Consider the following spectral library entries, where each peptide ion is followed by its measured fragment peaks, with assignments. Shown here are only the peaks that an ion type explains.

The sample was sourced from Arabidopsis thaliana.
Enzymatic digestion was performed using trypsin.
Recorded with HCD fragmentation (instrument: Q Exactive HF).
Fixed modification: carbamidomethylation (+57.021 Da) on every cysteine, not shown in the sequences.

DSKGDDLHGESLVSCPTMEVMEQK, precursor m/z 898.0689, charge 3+
110.072 | 6% <Imm-H> / 129.103 | 32% <y1-H2O> / 147.113 | 8% <y1> / 175.072 | 5% <a2> / 248.071 | 9% <internal SC> / 258.145 | 9% <y2-NH3>
275.171 | 10% <y2> / 386.200 | 6% <y3-H2O> / 503.208 | 6% <b5> / 527.728 | 7% <b10^2+> / 535.256 | 8% <y4> / 546.757 | 32% <y9^2+>
562.238 | 25% <b11-H2O^2+> / 571.243 | 22% <b11^2+> / 618.778 | 9% <b12-H2O^2+> / 626.768 | 6% <y10^2+> / 627.782 | 19% <b12^2+> / 634.324 | 11% <y5>
677.319 | 24% <b13^2+> / 720.826 | 7% <b14^2+> / 763.361 | 10% <y6> / 800.852 | 11% <b15^2+> / 868.387 | 7% <b8> / 1092.502 | 100% <y9>
1252.540 | 19% <y10> / 1254.553 | 9% <b12> / 1339.587 | 49% <y11> / 1353.617 | 9% <b13> / 1438.631 | 10% <y12>
Probability correct: 99%

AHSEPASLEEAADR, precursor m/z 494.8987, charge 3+
102.055 | 25% <Imm-E> / 110.072 | 7% <Imm-H> / 112.088 | 3% <Imm-R-NH3> / 173.128 | 22% <internal SL-CO> / 175.119 | 49% <y1> / 201.123 | 14% <internal SL>
209.103 | 26% <b2> / 215.139 | 5% <internal LE-CO> / 217.081 | 3% <internal SE> / 241.082 | 14% <internal EE-H2O> / 243.133 | 6% <internal LE> / 259.092 | 13% <internal EE>
261.619 | 5% <b5^2+> / 273.120 | 5% <y2-NH3> / 278.124 | 5% <b3-H2O> / 290.146 | 17% <y2> / 296.132 | 6% <b3> / 331.650 | 6% <b7-H2O^2+>
344.158 | 5% <y3-NH3> / 361.183 | 38% <y3> / 388.191 | 4% <b8-H2O^2+> / 407.167 | 18% <b4-H2O> / 425.177 | 45% <b4> / 432.220 | 79% <y4>
543.253 | 16% <y5-H2O> / 561.263 | 100% <y5> / 593.265 | 15% <b6> / 662.290 | 59% <b7-H2O> / 672.294 | 20% <y6-H2O> / 680.296 | 39% <b7>
690.305 | 74% <y6> / 775.374 | 7% <b8-H2O> / 793.381 | 17% <b8> / 803.386 | 13% <y7> / 922.423 | 6% <b9>
Probability correct: 99%